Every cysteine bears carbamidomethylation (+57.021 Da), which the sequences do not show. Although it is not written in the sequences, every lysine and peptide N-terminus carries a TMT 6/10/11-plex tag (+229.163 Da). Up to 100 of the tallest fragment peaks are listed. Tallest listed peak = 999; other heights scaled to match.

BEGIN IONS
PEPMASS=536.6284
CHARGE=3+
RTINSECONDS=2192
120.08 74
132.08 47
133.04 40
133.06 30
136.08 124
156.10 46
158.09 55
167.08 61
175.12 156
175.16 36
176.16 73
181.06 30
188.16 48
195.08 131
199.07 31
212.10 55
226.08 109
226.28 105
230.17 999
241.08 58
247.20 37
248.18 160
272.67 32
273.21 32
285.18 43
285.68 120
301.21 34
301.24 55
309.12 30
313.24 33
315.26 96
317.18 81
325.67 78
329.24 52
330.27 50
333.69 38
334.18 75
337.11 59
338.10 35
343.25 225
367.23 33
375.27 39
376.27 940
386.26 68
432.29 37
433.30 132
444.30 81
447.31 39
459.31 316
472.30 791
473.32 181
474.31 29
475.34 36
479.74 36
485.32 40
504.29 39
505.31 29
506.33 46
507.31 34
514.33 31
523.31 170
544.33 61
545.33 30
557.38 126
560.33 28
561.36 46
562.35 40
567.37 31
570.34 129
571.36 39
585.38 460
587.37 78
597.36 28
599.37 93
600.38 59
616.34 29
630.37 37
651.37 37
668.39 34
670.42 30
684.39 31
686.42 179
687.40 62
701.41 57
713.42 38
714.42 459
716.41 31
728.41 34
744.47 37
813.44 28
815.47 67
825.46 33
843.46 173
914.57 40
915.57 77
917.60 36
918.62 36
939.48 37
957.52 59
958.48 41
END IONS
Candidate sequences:
- LELEENQM[+15.9949]K (0.99)
Modifications: oxidation on M8 | Formula: C63[13C]8H120N14[15N]2O23S | Theoretical neutral mass: 1606.8642 Da | Cleavages seen: 8 of 8 | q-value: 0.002 | Observed mass: 1606.863 Da | Order not shown by the fragments: none
Ion assignments: 230.17: cleaved tag | 315.26: a1 | 343.25: b1 | 376.27: y1 | 444.30: a2 | 459.31: y2-CH4SO | 472.30: b2 | 523.31: y2 | 557.38: a3 | 567.37: b3-H2O | 585.38: b3 | 587.37: y3-CH4SO | 651.37: y3 | 701.41: y4-CH4SO | 714.42: b4 | 815.47: a5 | 825.46: b5-H2O | 843.46: b5 | 957.52: b6

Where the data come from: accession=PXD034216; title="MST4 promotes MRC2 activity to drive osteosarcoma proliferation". The sample material stems from Homo sapiens. The sample: strain: SaOS-2; material: osteosarcoma cells; tmt mix: MST4 overexpression and empty vector control, three replicates each. Protease used: trypsin. Instrument: Orbitrap Fusion (fragmentation by HCD).